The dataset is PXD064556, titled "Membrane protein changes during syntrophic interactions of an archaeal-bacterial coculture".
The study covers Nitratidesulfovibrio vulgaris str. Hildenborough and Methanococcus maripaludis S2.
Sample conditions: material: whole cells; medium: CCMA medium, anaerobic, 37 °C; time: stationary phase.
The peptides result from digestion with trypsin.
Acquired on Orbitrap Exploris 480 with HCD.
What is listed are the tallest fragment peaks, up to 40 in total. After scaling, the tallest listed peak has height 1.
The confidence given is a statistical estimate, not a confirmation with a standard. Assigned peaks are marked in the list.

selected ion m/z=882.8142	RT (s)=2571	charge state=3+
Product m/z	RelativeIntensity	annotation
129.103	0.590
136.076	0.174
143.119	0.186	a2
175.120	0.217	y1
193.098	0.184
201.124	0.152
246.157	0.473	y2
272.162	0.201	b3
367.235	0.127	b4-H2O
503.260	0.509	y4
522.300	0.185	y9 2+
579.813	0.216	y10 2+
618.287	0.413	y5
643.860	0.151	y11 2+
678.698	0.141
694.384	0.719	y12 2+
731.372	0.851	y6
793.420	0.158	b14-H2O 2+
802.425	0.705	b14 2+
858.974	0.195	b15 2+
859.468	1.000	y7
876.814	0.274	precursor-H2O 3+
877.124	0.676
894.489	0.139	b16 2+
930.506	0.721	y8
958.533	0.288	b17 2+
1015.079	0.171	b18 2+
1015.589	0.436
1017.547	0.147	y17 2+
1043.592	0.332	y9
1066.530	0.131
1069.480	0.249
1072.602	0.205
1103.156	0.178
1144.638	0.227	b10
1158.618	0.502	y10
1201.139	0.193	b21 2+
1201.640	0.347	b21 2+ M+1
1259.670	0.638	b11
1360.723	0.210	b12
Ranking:
1. GLTILDRFVEDTKDLAKLDQEAR (99%)
Mass error: +6.9 ppm
Explained intensity: 77%
Protein: Translation initiation factor IF-3 (infC, Q728R6)
Location: 138-160
Protein's organism: Nitratidesulfovibrio vulgaris
Measured neutral mass: 2645.421 Da
Residues whose order the peaks leave open: G1-T3, I4-D6, R7-E10, Q20-E21